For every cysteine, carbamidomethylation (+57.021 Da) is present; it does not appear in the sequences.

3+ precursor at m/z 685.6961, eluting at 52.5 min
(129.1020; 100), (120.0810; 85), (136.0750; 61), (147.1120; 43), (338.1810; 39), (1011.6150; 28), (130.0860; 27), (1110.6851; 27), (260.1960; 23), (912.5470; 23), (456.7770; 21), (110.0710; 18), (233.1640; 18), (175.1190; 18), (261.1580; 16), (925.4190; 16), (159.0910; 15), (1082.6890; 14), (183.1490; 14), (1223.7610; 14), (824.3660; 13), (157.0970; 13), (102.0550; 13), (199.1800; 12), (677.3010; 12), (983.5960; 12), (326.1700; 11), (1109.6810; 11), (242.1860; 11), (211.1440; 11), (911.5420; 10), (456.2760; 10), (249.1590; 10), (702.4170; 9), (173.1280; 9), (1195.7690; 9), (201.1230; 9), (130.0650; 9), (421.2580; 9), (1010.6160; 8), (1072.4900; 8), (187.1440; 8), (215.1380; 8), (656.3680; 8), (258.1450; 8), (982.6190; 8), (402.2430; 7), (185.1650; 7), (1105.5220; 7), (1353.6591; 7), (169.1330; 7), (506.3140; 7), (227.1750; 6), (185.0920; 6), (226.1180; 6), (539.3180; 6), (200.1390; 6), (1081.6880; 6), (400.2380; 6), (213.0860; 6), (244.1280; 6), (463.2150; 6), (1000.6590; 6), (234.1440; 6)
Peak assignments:
175.1190  y1+
338.1810  y2+
677.3010  y5+
824.3660  y6+
925.4190  y7+
463.2150  y7++
1072.4900  y8+
1353.6591  y11+
261.1580  b2+
702.4170  b6+
400.2380  b7++
912.5470  b8+
456.7770  b8++
983.5960  b9+
233.1640  a2+
102.0550  imm E
110.0710  imm H
120.0810  imm F
136.0750  imm Y
First choice: FLLKAEPLAFTFSHDYR
How sure: 0.99
Molecular formula: C99H143N23O25
Calculated mass: 2054.0625 Da
Intensity explained: 40%
Cleavages seen: 10 of 16
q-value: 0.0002
Measured neutral mass: 2054.066 Da

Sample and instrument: The peptides result from digestion with trypsin. Tandem mass spectra were obtained on Q Exactive HF-X.